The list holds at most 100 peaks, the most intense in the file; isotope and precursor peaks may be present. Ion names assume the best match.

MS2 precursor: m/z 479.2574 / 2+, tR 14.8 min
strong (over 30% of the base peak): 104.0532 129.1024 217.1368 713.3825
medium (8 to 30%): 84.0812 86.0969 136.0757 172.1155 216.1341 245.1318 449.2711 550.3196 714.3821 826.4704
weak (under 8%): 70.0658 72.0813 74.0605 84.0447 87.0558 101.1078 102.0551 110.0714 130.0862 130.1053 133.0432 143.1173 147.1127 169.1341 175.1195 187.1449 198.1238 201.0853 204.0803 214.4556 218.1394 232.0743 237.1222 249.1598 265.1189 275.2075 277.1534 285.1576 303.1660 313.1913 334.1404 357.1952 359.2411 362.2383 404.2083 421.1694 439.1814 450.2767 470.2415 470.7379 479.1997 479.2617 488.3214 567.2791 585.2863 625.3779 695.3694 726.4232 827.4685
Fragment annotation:
- 74.06: imm. T
- 84.08: imm. K-17
- 86.10: imm. L/I
- 101.11: imm. K
- 104.05: imm. M
- 129.10: y(1)-18
- 130.09: y(1)-17
- 130.11: y(1)-18 13C
- 136.08: imm. Y
- 147.11: y(1)
- 216.13: y(4)-18^2
- 217.14: a(2)
- 218.14: a(2) 13C
- 237.12: internal-YT-28
- 245.13: b(2)
- 249.16: internal-LY-28
- 265.12: internal-YT
- 275.21: y(2)
- 277.15: internal-LY
- 285.16: internal-SSK-18
- 303.17: internal-SSK
- 357.20: y(6)^2
- 362.24: y(3)
- 439.18: internal-YTSS
- 449.27: y(4)
- 450.28: y(4) 13C
- 550.32: y(5)
- 695.37: y(6)-18
- 713.38: y(6)
- 714.38: y(6) 13C
- 826.47: y(7)
- 827.47: y(7) 13C
Possible sequences:
* MLYTSSKK 0.99
Monoisotopic mass: 956.5001 Da
Share of listed intensity explained: 79%
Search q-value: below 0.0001
Protein's organism: Dreissena polymorpha
Observed mass: 956.500 Da

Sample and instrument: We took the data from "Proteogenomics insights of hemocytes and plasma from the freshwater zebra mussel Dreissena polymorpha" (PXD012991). The sample comes from Dreissena polymorpha. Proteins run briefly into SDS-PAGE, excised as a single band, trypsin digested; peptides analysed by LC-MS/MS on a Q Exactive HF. For digestion, trypsin was used.